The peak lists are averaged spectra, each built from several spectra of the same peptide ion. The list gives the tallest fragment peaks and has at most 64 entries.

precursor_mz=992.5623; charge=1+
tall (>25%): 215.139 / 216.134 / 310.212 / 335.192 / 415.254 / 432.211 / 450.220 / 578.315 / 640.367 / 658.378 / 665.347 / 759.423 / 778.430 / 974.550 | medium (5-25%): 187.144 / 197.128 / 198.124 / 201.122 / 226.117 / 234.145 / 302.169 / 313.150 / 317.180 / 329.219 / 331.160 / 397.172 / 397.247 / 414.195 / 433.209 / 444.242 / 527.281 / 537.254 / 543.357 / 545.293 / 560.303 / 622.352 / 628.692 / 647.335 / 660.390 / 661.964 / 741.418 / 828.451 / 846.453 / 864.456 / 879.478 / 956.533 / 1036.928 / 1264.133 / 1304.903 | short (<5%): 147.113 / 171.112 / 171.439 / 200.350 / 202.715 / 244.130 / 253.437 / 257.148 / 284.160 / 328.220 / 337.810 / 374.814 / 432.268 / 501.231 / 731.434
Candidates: {"LTISKDTSK": 0.99}
Mods: none | Formula: C42H77N11O16 | Theoretical neutral mass: 991.5550 Da | Matched intensity: 78%
Fragment matches: 147.113 (y1) | 187.144 (a2) | 201.122 (internal-IS) | 215.139 (b2) | 216.134 (y2-H2O) | 234.145 (y2) | 244.130 (internal-KD) | 284.160 (internal-TIS-H2O) | 302.169 (internal-TIS) | 313.150 (internal-SKD-H2O) | 317.180 (y3-H2O) | 328.220 (b3) | 329.219 (internal-ISK) | 331.160 (internal-SKD) | 335.192 (y3) | 397.247 (b4-H2O) | 415.254 (b4) | 432.211 (y4-H2O) | 433.209 (y4-H2O+i) | 444.242 (internal-ISKD) | 450.220 (y4) | 560.303 (y5-H2O) | 578.315 (y5) | 640.367 (b6-H2O) | 647.335 (y6-H2O) | 658.378 (b6) | 665.347 (y6) | 731.434 (a7) | 741.418 (b7-H2O) | 759.423 (b7) | 778.430 (y7) | 828.451 (b8-H2O) | 846.453 (b8) | 879.478 (y8) | 974.550 (precursor-H2O)

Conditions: Tandem mass spectra were obtained by HCD.